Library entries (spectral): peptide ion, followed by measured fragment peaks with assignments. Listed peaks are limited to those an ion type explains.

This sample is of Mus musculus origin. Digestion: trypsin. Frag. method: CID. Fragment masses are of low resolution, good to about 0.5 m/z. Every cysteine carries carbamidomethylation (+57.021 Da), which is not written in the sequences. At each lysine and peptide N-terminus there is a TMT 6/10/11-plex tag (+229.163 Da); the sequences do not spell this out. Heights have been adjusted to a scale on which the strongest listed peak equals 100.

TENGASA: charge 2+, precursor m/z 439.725
159.0 (I=1) (y2-H2O)
177.2 (I=15) (y2)
419.0 (I=2) (y5)
430.8 (I=100) (precursor-H2O++)
702.4 (I=39) (b5)
789.3 (I=2) (b6)
Assignment confidence: 98%

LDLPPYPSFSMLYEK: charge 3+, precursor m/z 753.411
376.2 (I=26) (y1)
377.2 (I=4) (y1 13C)
505.2 (I=32) (y2)
506.2 (I=9) (y2 13C)
621.4 (I=10) (b9-H2O++)
668.2 (I=43) (y3)
669.2 (I=18) (y3 13C)
673.7 (I=6) (b10++)
730.2 (I=27) (b11-H2O++)
737.3 (I=3) (a5)
739.4 (I=18) (b11++)
781.3 (I=13) (y4)
782.4 (I=8) (y4 13C)
796.2 (I=100) (y11++ or b12++)
844.6 (I=4) (y12++)
877.7 (I=50) (b13++)
912.3 (I=4) (y5)
928.4 (I=19) (b6)
929.5 (I=8) (b6 13C)
942.3 (I=25) (b14++)
Assignment confidence: 99%

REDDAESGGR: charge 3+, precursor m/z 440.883
258.3 (I=4) (b2++)
315.9 (I=11) (b3++)
373.3 (I=14) (b4++)
376.2 (I=4) (y4)
408.9 (I=100) (b5++)
434.9 (I=4) (precursor-H2O+++)
473.3 (I=2) (b6++)
559.2 (I=11) (y6-NH3)
560.3 (I=2) (y6-NH3 13C)
573.9 (I=3) (b9++)
576.2 (I=5) (y6)
577.2 (I=1) (y6 13C)
691.2 (I=3) (y7)
Assignment confidence: 99%

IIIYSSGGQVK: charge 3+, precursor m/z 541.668
302.3 (I=3) (y3++)
376.3 (I=84) (y1)
377.4 (I=6) (y1 13C)
402.8 (I=3) (y6++)
473.3 (I=8) (b7-H2O++)
475.3 (I=19) (y2)
482.3 (I=4) (b7++)
510.9 (I=11) (b8++)
569.4 (I=4) (b3)
574.9 (I=18) (b9++)
624.4 (I=100) (b10++)
732.5 (I=5) (b4)
819.4 (I=4) (b5)
906.5 (I=4) (b6)
Assignment confidence: 99%